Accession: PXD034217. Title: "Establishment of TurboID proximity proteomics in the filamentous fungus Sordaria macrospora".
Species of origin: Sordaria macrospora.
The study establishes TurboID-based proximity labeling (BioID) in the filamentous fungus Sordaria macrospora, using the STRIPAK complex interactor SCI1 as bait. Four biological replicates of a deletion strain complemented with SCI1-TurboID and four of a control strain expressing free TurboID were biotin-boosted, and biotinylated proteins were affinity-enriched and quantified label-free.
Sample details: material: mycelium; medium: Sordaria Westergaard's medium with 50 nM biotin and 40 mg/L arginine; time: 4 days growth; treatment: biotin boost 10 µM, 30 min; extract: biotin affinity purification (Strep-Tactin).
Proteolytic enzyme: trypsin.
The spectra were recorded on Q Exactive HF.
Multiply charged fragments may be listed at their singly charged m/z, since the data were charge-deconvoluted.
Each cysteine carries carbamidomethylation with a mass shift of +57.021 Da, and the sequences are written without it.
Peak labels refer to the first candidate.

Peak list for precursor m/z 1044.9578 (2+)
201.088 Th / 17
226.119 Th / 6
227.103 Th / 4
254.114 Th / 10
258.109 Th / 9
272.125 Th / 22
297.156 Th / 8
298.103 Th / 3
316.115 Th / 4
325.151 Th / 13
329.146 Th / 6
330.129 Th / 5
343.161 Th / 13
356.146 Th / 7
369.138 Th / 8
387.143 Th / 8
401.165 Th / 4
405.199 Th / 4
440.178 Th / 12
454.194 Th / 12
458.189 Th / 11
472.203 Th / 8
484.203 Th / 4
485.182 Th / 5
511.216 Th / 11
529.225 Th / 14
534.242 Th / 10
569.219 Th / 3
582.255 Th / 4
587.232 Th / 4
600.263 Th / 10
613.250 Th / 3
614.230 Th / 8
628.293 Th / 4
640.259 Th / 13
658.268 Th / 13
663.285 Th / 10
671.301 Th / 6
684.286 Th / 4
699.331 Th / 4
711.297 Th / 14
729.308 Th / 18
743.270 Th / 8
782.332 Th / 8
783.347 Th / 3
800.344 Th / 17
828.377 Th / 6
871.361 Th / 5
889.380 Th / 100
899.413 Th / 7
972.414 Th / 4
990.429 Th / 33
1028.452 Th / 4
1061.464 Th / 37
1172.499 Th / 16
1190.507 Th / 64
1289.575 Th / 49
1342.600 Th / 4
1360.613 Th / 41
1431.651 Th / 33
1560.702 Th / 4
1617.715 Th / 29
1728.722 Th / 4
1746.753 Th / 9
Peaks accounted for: 201.088 = b2 | 227.103 = internal-PE | 254.114 = b3-H2O | 258.109 = internal-AEG | 272.125 = b3 | 298.103 = internal-EGE-H2O | 316.115 = internal-EGE | 325.151 = b4-H2O | 329.146 = internal-AAEG | 343.161 = b4 | 356.146 = internal-PEE | 405.199 = y3 | 454.194 = b5-H2O | 472.203 = b5 | 511.216 = b6-H2O | 529.225 = b6 | 534.242 = y4 | 614.230 = internal-PEEEE | 640.259 = b7-H2O | 658.268 = b7 | 663.285 = y5 | 711.297 = b8-H2O | 729.308 = b8 | 743.270 = internal-PEEEEE | 782.332 = b9-H2O | 800.344 = b9 | 871.361 = y7-H2O | 889.380 = y7 | 899.413 = b10 | 972.414 = y8-H2O | 990.429 = y8 | 1028.452 = b11 | 1061.464 = y9 | 1172.499 = y10-H2O | 1190.507 = y10 | 1289.575 = y11 | 1342.600 = y12-H2O | 1360.613 = y12 | 1431.651 = y13 | 1560.702 = y14 | 1617.715 = y15 | 1746.753 = y16
Top candidate: EAAAEGEAAVEATPEEEEEK
Est. probability: 99%
Mods: none
Theoretical neutral mass: 2087.9019 Da
Error: -0.4 ppm
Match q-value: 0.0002
Protein's organism: Sordaria macrospora
Order taken from the database: E1-A2, P14-E15, E18-K20